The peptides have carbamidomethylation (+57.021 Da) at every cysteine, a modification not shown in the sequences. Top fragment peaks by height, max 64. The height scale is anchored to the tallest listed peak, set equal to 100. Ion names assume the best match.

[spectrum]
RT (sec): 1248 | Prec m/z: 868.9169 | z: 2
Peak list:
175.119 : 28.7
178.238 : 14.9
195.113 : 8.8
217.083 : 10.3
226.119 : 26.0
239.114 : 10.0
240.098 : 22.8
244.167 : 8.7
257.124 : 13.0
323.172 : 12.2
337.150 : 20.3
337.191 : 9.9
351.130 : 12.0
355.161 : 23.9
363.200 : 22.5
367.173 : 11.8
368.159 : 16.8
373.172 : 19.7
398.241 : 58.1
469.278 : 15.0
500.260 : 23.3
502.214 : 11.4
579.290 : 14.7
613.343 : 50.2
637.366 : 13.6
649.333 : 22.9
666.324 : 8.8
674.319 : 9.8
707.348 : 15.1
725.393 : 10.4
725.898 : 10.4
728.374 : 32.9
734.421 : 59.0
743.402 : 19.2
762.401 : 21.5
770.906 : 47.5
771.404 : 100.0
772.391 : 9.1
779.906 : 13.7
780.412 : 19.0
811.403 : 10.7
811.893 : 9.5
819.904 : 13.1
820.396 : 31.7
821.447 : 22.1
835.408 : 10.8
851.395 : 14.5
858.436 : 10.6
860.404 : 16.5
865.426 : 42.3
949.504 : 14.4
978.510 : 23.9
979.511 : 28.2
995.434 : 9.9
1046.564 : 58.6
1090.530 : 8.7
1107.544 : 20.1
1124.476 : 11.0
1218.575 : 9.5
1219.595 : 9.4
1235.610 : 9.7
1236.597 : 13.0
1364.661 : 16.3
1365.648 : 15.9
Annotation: 175.119 is y1+, 226.119 is b2-H2O+, 355.161 is b3-H2O+, 363.200 is y3+, 373.172 is b3+, 500.260 is y4+, 502.214 is b4+, 613.343 is y5+, 674.319 is y11-NH3++, 728.374 is y6+, 811.403 is y13++, 860.404 is precursor-NH3++, 865.426 is y7+, 978.510 is y8+, 979.511 is y8+ M+1, 1090.530 is y9-NH3+, 1107.544 is y9+, 1124.476 is b9+, 1218.575 is y10-NH3+, 1235.610 is y10+, 1364.661 is y11+
Likeliest peptide: (fo)-SKEEQELHDIHSTR (high)
Elemental formula: C71H113N23O28 | Error: +3.9 ppm | Intensity explained: 34% | Backbone bonds with an ion: 11 of 13

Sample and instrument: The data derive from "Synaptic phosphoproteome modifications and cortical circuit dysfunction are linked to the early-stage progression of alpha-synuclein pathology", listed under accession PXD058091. Sample origin: Mus musculus. Sample details: strain: C57; material: sensorimotor cortex homogenate; treatment: monomeric alpha-synuclein (control); time: 3 months post-injection; extract: phosphopeptide enrichment (PolyMAC). Digestion was done with trypsin. Note that the data were acquired on Orbitrap Fusion Lumos with HCD fragmentation.